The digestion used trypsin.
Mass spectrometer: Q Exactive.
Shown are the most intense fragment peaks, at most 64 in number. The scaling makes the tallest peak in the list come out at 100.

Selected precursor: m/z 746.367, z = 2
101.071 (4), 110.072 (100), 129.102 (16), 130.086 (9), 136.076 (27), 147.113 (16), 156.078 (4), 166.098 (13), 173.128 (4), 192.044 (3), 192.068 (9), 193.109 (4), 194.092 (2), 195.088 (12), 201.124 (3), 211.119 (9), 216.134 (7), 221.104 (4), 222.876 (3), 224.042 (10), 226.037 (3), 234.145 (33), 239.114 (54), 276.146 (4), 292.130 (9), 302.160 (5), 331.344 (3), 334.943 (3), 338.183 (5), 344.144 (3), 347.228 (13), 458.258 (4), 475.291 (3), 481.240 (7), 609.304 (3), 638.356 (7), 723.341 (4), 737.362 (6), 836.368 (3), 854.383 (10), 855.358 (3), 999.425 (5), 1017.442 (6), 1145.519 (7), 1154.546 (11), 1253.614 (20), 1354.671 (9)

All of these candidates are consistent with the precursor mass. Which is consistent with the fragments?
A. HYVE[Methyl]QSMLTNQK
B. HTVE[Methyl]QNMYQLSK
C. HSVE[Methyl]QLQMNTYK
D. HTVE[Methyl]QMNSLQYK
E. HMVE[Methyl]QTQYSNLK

B, peptide HTVE[Methyl]QNMYQLSK. Matches (b and y ions) = 2 for A, 16 for B, 2 for C, 10 for D and 2 for E.

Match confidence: fairly confident, 90%
Explained peaks: 147.113 y1 +K | 234.145 y2 +S | 347.228 y3 +L | 475.291 y4 +Q | 638.356 y5 +Y | 1154.546 y9 | 1253.614 y10 +V | 1354.671 y11 +T | 239.114 b2 +HT | 338.183 b3 +V | 481.240 b4 +E[Methyl] | 609.304 b5 +Q | 723.341 b6 +N | 854.383 b7 +M | 1017.442 b8 +Y | 1145.519 b9 +Q | 129.102 y1-H2O | 130.086 y1-NH3 | 216.134 y2-H2O | 458.258 y4-NH3 | 221.104 b2-H2O | 836.368 b7-H2O | 999.425 b8-H2O | 211.119 a2 | 737.362 precursor-H2O++ | 173.128 int. TV-CO | 201.124 int. TV | 292.130 int. YQ | 101.071 Q immonium | 110.072 H immonium | 136.076 Y immonium